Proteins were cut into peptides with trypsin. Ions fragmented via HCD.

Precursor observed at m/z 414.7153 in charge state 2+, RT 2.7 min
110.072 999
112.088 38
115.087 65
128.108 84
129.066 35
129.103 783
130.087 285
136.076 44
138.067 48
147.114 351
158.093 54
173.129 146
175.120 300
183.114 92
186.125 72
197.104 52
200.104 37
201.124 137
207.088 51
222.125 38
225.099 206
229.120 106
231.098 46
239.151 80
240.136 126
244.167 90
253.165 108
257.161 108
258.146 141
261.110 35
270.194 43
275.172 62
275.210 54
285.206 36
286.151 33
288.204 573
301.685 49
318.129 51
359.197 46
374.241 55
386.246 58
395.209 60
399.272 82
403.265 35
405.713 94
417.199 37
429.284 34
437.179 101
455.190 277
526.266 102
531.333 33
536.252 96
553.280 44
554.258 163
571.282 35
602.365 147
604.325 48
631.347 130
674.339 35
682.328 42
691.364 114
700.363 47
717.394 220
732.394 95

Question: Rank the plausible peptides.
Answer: HSTEVQK
How sure: 0.99

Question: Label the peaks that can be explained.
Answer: 110.072 imm(H) | 129.103 y1-H2O | 130.087 y1-NH3 | 147.114 y1 | 197.104 a2 | 201.124 internal EV-CO | 207.088 b2-H2O | 225.099 b2 | 229.120 internal EV | 231.098 internal TE | 257.161 y2-H2O | 258.146 y2-NH3 | 275.172 y2 | 318.129 internal STE | 374.241 y3 | 405.713 parent-H2O²⁺ | 417.199 internal STEV | 437.179 b4-H2O | 455.190 b4 | 526.266 a5 | 536.252 b5-H2O | 554.258 b5 | 674.339 y6-NH3 | 691.364 y6